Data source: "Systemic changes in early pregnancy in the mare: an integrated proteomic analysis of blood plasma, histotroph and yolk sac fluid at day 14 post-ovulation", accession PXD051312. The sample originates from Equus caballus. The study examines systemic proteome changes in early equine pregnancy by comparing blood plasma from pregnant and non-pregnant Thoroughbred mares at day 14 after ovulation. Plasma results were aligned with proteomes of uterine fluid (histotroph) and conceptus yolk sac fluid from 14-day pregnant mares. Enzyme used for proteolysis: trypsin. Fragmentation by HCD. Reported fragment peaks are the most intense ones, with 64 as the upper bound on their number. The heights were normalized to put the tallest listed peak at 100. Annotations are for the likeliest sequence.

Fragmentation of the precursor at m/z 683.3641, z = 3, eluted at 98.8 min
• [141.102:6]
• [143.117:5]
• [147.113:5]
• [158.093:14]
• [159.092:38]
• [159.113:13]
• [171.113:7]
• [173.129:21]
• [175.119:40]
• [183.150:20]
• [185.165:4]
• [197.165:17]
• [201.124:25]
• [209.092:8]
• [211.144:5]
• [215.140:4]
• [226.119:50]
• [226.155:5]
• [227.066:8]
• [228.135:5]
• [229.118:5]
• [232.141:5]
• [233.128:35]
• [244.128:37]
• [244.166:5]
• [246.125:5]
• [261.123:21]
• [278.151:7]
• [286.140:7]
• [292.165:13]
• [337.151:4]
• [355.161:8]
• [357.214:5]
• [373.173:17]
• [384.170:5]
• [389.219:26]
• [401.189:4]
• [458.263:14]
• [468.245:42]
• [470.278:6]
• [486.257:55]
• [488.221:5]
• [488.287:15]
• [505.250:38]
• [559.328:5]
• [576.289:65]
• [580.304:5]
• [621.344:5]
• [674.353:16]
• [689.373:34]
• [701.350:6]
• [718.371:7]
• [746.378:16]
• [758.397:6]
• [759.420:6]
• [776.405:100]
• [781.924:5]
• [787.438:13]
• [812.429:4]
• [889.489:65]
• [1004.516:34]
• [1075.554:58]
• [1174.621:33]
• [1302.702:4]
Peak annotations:
143.117 → int VA-CO
158.093 → y(1)-NH3+
159.092 → immonium W
171.113 → int VA
173.129 → int IS-CO
175.119 → y(1)+
183.150 → int LP-CO
201.124 → int IS
211.144 → int LP
227.066 → b(2)-H2O+
229.118 → int DI
232.141 → y(2)+
233.128 → int PY-CO
244.128 → int DK
261.123 → int PY
286.140 → int VAD
292.165 → int YK
355.161 → b(3)-H2O+
357.214 → int DKL
373.173 → b(3)+
389.219 → int PYK
401.189 → y(3)-NH3+
458.263 → a(4)+
468.245 → b(4)-H2O+
486.257 → b(4)+
488.221 → y(4)-NH3+
488.287 → int PYKV
505.250 → y(4)+
559.328 → int PYKVA
576.289 → y(5)+
580.304 → b(10)++
674.353 → int PYKVAD
689.373 → y(6)+
746.378 → b(6)+
758.397 → y(7)-H2O+
776.405 → y(7)+
781.924 → y(14)++
889.489 → y(8)+
1004.516 → y(9)+
1075.554 → y(10)+
1174.621 → y(11)+
Sequences that fit:
  [+42.0106]-SDKLPYKVADISLASWGR (prob. 99%)
Modified residues: acetylation on the N-terminus
Error: -1.6 ppm
Share of listed intensity explained: 83%
Backbone bonds with an ion: 13 of 17
From protein: Adenosylhomocysteinase (F6VIG9)
Measured neutral mass: 2047.070 Da